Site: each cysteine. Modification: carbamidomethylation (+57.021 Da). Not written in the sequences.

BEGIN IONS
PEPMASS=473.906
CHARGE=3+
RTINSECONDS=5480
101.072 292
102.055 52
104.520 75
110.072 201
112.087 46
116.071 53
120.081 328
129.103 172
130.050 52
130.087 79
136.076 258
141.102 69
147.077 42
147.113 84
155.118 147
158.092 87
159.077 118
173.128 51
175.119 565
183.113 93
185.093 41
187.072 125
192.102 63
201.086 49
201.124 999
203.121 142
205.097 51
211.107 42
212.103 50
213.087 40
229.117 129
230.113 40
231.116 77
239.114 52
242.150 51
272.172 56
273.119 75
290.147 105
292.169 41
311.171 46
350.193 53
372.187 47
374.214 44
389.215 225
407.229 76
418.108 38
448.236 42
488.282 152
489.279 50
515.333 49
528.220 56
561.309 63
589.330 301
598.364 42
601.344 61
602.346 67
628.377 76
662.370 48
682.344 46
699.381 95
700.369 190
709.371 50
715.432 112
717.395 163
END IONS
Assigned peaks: 175.119 y1+ | 561.309 y4+ | 528.220 b4+ | 158.092 y1-NH3+ | 101.072 imm Q | 102.055 imm E | 110.072 imm H | 112.087 imm R-NH3 | 120.081 imm F
Assignment: HQFDLAFEEKR (high, 90%)
Modified residues: none | Theoretical neutral mass: 1418.6943 Da | Bond coverage: 3 of 10 | Protein match: DNA-directed RNA polymerase subunit beta (rpoB, Q7WRD9) | Protein positions: 1042-1052 | Protein's organism: Bordetella bronchiseptica | Residues the ladder does not order: H1-D4, L5-F7, E8-K10

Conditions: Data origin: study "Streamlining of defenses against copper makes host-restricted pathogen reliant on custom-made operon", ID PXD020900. Sample source (organism): Bordetella bronchiseptica. Sample details: material: cells; medium: Stainer-Scholte medium. The proteins had been digested by trypsin. The instrument was Q Exactive.